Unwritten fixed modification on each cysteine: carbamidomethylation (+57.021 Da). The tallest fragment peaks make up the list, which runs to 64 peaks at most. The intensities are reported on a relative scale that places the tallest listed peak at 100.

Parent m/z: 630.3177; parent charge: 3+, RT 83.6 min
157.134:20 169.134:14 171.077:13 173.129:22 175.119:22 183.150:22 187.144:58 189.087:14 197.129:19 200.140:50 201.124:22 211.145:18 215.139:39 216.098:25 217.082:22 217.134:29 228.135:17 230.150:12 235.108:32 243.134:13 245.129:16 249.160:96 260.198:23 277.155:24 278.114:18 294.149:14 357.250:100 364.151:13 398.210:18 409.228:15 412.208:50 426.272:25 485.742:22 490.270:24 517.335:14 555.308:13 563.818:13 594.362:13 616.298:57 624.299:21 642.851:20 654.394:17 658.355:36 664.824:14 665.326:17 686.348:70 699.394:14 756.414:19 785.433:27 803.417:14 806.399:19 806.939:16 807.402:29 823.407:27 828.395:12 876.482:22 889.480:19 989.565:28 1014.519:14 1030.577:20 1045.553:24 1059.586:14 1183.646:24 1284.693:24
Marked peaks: 294.149 is y2 +M(ox)K, 490.270 is y4 +PV, 658.355 is y6 +PA, 555.308 is b5, 686.348 is b6 +M, 823.407 is b7 +H, 412.208 is b7²⁺, 485.742 is b8²⁺ +F, 616.298 is b10²⁺ +FN, 664.824 is b11²⁺ +P, 230.150 is y2-CH4SO, 426.272 is y4-CH4SO, 594.362 is y6-CH4SO, 665.326 is b11²⁺ iso1
Top candidate: RPMIGMHFFNPAPVM(ox)K
Confidence in the match: near certain
Close rivals: none
Modifications: oxidation on M15 | Molecular formula: C86H133N23O19S3 | Calculated monoisotopic mass: 1887.9310 Da | Precursor error: +0.1 ppm | Matched intensity: 25% | Cleavages seen: 8 of 15 | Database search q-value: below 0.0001 | Protein's organism: Fusobacterium nucleatum

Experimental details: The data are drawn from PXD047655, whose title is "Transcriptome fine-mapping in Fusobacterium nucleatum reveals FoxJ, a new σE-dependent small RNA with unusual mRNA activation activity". Source species: Fusobacterium nucleatum subsp. nucleatum ATCC 23726. Sample details: strain: ATCC 23726; material: cells; genome: NZ_CP028109.1. The proteins were cleaved with trypsin. Mass spectrometer: Orbitrap Fusion. Fragmentation method: HCD.